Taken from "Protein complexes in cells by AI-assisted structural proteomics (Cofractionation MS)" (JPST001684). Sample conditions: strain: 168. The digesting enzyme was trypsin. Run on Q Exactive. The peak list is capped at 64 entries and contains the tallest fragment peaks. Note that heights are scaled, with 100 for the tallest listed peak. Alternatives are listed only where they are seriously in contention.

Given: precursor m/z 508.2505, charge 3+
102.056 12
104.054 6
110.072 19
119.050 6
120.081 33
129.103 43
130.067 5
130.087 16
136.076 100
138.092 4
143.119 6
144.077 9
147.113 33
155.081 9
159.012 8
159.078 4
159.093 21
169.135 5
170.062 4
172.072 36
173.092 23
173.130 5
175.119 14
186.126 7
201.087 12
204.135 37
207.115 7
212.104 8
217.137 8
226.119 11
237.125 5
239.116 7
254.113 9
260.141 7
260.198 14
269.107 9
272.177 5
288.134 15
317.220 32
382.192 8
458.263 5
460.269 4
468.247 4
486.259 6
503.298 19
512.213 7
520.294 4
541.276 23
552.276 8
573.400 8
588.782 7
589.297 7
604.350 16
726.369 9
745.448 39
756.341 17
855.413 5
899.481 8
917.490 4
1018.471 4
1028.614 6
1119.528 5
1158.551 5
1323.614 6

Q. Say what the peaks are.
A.
* 136.08 = imm. Y
* 129.10 = y1-H2O
* 204.14 = y2
* 147.11 = y1
* 317.22 = y3
* 159.09 = imm. W
* 110.07 = imm. H
* 503.30 = y4
* 756.34 = b7
* 604.35 = y5
* 130.09 = y1-NH3
* 382.19 = b3
* 217.14 = a2
* 186.13 = y2-H2O
* 104.05 = imm. M

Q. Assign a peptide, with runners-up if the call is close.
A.
- IMHTSADYTWLGK (near certain)

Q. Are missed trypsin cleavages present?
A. None were missed.

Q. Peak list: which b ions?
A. b3 and b7.

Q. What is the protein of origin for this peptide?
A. IMPACT family member YvyE (yvyE, P32437), residues 137 to 149.